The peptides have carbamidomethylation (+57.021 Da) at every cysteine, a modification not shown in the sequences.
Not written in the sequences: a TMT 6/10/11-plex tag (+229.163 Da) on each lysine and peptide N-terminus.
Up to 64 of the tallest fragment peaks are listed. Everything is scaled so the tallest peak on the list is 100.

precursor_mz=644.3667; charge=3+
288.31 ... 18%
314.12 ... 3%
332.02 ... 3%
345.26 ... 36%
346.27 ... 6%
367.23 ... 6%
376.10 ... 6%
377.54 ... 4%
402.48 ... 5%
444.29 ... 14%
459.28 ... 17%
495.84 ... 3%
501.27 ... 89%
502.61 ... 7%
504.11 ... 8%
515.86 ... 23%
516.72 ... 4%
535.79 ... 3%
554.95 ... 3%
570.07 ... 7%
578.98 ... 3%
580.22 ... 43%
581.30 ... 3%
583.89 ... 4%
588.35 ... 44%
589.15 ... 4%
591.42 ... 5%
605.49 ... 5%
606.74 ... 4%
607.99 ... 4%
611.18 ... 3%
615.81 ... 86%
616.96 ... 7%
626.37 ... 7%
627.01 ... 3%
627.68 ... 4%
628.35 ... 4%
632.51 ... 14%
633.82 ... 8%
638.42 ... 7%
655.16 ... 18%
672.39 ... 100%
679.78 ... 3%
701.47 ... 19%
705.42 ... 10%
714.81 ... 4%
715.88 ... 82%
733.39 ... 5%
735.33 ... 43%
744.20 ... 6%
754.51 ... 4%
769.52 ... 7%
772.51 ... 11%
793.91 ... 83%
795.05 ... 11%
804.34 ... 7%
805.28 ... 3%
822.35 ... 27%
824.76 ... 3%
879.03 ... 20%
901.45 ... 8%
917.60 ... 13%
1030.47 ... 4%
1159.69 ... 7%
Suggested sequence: GESMVALLEALSGVGLR - secure
Monoisotopic mass: 1930.0760 Da | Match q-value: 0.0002 | Protein: DmX protein 2 (PAPYR_9463, A0ABQ8UBZ1) | Position in protein: 1015-1031 | Species: Paratrimastix pyriformis | Order not shown by the fragments: G1-V5
Peaks accounted for:
y(2): 288.31
y(3): 345.26
y(4): 444.29
b(7) 2+: 459.28
y(5): 501.27
b(8) 2+: 515.86
b(9) 2+: 580.22
y(6): 588.35
y(6) 13C: 589.15
b(10) 2+: 615.81
b(11) 2+: 672.39
y(7): 701.47
a(5): 705.42
b(12) 2+: 715.88
b(5): 733.39
b(13)-H2O 2+: 735.33
y(8)-H2O: 754.51
y(8): 772.51
b(14) 2+: 793.91
b(6): 804.34
b(6) 13C: 805.28
b(15) 2+: 822.35
b(16) 2+: 879.03
y(9): 901.45
b(7): 917.60
b(9): 1159.69

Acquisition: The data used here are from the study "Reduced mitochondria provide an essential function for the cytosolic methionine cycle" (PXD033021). The sample material stems from Paratrimastix pyriformis. Experimental condition: material: cells; tmt channels: differential centrifugation subcellular fractions (LOPIT). Cleavage enzyme: trypsin. Fragmentation: CID; instrument: Orbitrap Fusion. The fragment scans are low resolution (about ±0.5 m/z).